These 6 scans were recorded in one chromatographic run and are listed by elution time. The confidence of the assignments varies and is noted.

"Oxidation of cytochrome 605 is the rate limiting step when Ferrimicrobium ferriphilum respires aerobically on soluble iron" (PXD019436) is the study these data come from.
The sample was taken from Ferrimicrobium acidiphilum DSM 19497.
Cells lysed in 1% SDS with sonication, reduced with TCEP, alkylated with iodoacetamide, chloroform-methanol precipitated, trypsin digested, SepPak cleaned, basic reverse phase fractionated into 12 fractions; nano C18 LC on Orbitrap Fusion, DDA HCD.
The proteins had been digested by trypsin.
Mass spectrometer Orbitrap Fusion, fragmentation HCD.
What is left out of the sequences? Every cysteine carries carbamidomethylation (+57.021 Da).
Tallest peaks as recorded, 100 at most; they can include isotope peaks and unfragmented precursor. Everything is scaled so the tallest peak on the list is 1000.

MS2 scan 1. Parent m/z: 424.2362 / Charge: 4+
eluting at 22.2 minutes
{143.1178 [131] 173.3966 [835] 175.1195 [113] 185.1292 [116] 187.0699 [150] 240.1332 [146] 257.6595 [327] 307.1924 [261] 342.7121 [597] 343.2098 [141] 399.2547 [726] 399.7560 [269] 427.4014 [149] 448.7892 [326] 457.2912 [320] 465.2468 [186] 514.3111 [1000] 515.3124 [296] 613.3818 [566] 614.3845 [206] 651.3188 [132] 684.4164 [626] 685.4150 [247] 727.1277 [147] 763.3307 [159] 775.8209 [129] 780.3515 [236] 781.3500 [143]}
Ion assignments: y1 +R at 175.1195 | y4 +PGK at 457.2912 | y5 +G at 514.3111 | y5++ at 257.6595 | y6 +V at 613.3818 | y6++ at 307.1924 | y7 +A at 684.4164 | y7++ at 342.7121 | y8++ +L at 399.2547 | y9++ +V at 448.7892 | b2-H2O at 240.1332 | b4-H2O at 465.2468 | b7-H2O at 780.3515 | int. LA at 185.1292 | int. Q(deam)G at 187.0699 | y8++ isotope at 399.7560 | y5 isotope at 515.3124 | y6 isotope at 614.3845 | y7 isotope at 685.4150 | b7-H2O isotope at 781.3500
Ranked matches:
1. EKPQQ(deam)GQ(deam)VLAVGPGKR	leaning, 65%
2. EKPQ(deam)QGQ(deam)VLAVGPGKR	doubtful, 15%
3. EKPQ(deam)Q(deam)GQVLAVGPGKR	doubtful, 10%
Neutral mass: 1692.916 Da

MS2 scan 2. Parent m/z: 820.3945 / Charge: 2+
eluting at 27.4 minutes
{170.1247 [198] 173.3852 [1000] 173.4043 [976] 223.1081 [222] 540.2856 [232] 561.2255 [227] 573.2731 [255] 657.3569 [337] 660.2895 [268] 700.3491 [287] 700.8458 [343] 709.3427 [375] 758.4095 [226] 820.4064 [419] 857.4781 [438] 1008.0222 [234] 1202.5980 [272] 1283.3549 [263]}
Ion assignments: y2 +FG at 223.1081 | b7 at 657.3569 | b8 +T at 758.4095 | b9 +V at 857.4781 | b12 +EES at 1202.5980 | b14++ +NT at 709.3427 | b6-H2O at 540.2856 | b14-H2O++ at 700.3491 | b14-NH3++ at 700.8458
Ranked matches:
1. VGKDGTVTVEESNTFG	fairly confident, 90%
Monoisotopic mass: 1638.7737 Da
Neutral mass: 1638.774 Da
Stretches of unproven order: V1-V7, E10-S12, N13-T14, F15-G16

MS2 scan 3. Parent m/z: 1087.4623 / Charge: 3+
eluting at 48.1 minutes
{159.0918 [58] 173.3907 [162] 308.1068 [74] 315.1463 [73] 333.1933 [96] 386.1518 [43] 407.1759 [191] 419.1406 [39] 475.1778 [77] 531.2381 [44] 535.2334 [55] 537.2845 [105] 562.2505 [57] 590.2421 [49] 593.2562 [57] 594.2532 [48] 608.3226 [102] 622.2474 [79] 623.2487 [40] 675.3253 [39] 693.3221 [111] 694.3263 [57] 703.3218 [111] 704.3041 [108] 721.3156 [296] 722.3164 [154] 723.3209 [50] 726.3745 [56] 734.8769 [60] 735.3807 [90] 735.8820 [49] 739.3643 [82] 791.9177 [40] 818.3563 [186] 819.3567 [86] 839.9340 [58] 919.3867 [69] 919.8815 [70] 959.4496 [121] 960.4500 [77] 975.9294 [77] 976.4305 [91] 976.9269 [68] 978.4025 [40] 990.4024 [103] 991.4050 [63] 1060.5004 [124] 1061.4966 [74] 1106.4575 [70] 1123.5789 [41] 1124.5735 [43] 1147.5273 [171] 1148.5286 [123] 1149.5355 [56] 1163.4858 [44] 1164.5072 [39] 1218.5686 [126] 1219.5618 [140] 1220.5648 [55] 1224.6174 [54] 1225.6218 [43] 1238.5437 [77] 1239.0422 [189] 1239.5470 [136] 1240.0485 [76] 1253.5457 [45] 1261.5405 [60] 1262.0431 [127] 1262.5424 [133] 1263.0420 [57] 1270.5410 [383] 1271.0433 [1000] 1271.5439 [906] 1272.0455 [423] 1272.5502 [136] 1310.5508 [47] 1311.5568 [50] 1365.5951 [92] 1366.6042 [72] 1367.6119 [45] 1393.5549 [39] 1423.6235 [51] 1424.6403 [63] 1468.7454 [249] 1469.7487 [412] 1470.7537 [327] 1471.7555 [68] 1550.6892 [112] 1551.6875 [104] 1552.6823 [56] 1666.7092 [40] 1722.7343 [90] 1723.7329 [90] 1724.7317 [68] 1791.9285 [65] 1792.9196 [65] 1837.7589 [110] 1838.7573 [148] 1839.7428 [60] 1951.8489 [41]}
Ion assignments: y2 +WK at 333.1933 | y4 +GF at 537.2845 | y5 +A at 608.3226 | y6 +M at 739.3643 | y8 +GY at 959.4496 | y9 +T at 1060.5004 | y10 +S at 1147.5273 | y11 +A at 1218.5686 | y12 +M(ox) at 1365.5951 | y15 +GGA at 1550.6892 | y17 +GN(deam) at 1722.7343 | y18 +N(deam) at 1837.7589 | y18++ at 919.3867 | y19++ +L at 975.9294 | y25++ at 1270.5410 | b2 +WQ at 315.1463 | b3 +C at 475.1778 | b4 +F at 622.2474 | b5 +V at 721.3156 | b7 +PC at 978.4025 | b9 +GA at 1106.4575 | b10 +G at 1163.4858 | b11 +F at 1310.5508 | b12 +L at 1423.6235 | y25-CH4SO++ at 1238.5437 | y25-H2O++ at 1261.5405 | y25-NH3++ at 1262.0431 | y26-NH3++ at 1311.5568 | a4 at 594.2532 | a5 at 693.3221 | int. PCGA at 386.1518 | int. CFV at 407.1759 | int. QCFV at 535.2334 | int. PCGAGF at 590.2421 | Imm-W at 159.0918 | b4 isotope at 623.2487 | a5 isotope at 694.3263 | b5 isotope at 722.3164 | b5 2nd isotope at 723.3209 | y18++ isotope at 919.8815 | y8 isotope at 960.4500 | y19++ isotope at 976.4305 | y19++ 2nd isotope at 976.9269 | y9 isotope at 1061.4966 | y10 isotope at 1148.5286 | y10 2nd isotope at 1149.5355 | y11 isotope at 1219.5618 | y11 2nd isotope at 1220.5648 | y25-CH4SO++ isotope at 1239.0422 | y25-CH4SO++ 2nd isotope at 1239.5470 | y25-CH4SO++ 3rd isotope at 1240.0485 | y25-NH3++ isotope at 1262.5424 | y25-NH3++ 2nd isotope at 1263.0420 | y25++ isotope at 1271.0433 | y25++ 2nd isotope at 1271.5439 | y25++ 3rd isotope at 1272.0455 | y12 isotope at 1366.6042 | y12 2nd isotope at 1367.6119 | y15 isotope at 1551.6875 | y15 2nd isotope at 1552.6823 | y17 isotope at 1723.7329 | y17 2nd isotope at 1724.7317 | y18 isotope at 1838.7573
Ranked matches:
1. WQCFVPCGAGFLN(deam)GN(deam)GGAM(ox)ASTGYMAGFWK	confident, 99%
Monoisotopic mass: 3259.3660 Da
Neutral mass: 3259.365 Da
Stretches of unproven order: W1-Q2, P6-C7, G8-A9, G14-N15, G16-A18, G23-Y24, G27-F28, W29-K30

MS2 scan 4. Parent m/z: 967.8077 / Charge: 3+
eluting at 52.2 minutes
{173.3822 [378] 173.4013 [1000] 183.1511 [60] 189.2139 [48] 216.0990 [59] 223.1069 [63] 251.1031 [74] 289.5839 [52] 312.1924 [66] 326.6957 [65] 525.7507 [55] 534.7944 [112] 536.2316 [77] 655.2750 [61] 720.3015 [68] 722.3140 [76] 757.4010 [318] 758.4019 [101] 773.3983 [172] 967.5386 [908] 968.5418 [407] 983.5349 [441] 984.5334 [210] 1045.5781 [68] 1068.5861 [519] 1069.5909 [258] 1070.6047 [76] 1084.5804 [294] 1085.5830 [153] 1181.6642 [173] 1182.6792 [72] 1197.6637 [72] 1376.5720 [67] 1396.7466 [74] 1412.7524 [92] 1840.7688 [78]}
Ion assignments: y6 at 773.3983 | y8 +PL at 983.5349 | y9 +T at 1084.5804 | y10 +I at 1197.6637 | y12 +SQ at 1412.7524 | b2 +SY at 251.1031 | b5 +SPT at 536.2316 | b6 +W at 722.3140 | b11 at 1376.5720 | a2 at 223.1069 | int. ITP at 312.1924 | y8 isotope at 984.5334 | y9 isotope at 1085.5830
Ranked matches:
1. SYSPTWFTYNELSQITPLPIAW(ox)DR	doubtful, 25%
2. SYSPTWFTYNELSQITP(ox)LPIAWDR	doubtful, 5%
Neutral mass: 2900.401 Da

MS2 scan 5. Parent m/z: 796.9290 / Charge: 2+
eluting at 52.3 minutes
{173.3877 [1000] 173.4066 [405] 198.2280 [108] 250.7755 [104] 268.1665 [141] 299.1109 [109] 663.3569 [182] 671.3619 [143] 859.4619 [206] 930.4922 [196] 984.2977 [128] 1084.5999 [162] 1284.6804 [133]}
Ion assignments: y6 at 663.3569 | b8 at 859.4619 | b9 +A at 930.4922 | b11 +PG at 1084.5999 | int. VAP at 268.1665
Ranked matches:
1. ASVFQQVVAPGIMVF	tentative, 60%
Neutral mass: 1591.843 Da

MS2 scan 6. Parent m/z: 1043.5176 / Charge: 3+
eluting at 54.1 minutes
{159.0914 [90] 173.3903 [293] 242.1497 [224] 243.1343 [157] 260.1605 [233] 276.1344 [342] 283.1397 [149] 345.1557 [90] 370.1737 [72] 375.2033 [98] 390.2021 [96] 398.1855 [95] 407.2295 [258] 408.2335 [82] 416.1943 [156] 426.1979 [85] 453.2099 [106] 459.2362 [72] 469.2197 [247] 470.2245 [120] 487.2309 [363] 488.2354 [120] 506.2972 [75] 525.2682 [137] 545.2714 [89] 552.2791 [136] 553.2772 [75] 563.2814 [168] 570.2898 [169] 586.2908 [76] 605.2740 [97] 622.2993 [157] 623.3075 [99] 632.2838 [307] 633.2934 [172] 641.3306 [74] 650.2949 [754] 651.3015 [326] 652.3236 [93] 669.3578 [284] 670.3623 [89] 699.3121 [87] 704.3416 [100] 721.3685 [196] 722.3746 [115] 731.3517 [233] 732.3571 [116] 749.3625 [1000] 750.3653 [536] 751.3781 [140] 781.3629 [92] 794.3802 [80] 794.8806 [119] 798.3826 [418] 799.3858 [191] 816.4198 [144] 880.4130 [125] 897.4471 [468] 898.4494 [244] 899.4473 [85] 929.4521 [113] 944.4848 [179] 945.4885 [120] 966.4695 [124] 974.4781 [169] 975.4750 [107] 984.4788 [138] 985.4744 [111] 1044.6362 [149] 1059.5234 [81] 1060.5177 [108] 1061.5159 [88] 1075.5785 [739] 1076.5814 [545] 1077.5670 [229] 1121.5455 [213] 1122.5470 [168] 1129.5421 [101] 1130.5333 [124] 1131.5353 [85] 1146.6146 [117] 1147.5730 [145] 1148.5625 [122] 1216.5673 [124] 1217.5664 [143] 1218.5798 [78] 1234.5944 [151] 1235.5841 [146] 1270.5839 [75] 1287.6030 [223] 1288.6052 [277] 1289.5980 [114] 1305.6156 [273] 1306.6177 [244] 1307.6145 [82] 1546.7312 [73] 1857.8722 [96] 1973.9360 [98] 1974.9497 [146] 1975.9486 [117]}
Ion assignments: y2 +QL at 260.1605 | y3 +F at 407.2295 | y4 +V at 506.2972 | y10 at 1075.5785 | y11 +A at 1146.6146 | b3 +SAW at 345.1557 | b4 +A at 416.1943 | b5 +A at 487.2309 | b6 +Y at 650.2949 | b7 +V at 749.3625 | b10 +PGA at 974.4781 | b11 +F at 1121.5455 | b15 at 1546.7312 | y2-H2O at 242.1497 | y2-NH3 at 243.1343 | y3-NH3 at 390.2021 | b4-H2O at 398.1855 | b5-H2O at 469.2197 | b6-H2O at 632.2838 | b7-H2O at 731.3517 | a5 at 459.2362 | a6 at 622.2993 | a7 at 721.3685 | int. GAF at 276.1344 | int. APN at 283.1397 | int. SAPN at 370.1737 | int. VFQ at 375.2033 | int. PDNV at 426.1979 | int. PDNVV at 525.2682 | int. PNASTV at 570.2898 | Imm-W at 159.0914 | y3 isotope at 408.2335 | b5-H2O isotope at 470.2245 | b5 isotope at 488.2354 | a6 isotope at 623.3075 | b6 isotope at 651.3015 | a7 isotope at 722.3746 | b7-H2O isotope at 732.3571 | b7 isotope at 750.3653 | b10 isotope at 975.4750 | y10 isotope at 1076.5814 | b11 isotope at 1122.5470
Ranked matches:
1. SAWAAYVPGAFPDNVVSYSAPNASTVVFQL	fairly confident, 90%
Monoisotopic mass: 3127.5291 Da
Neutral mass: 3127.531 Da
Stretches of unproven order: S1-W3, P8-A10, P12-V15, V16-S19, P21-V26, Q29-L30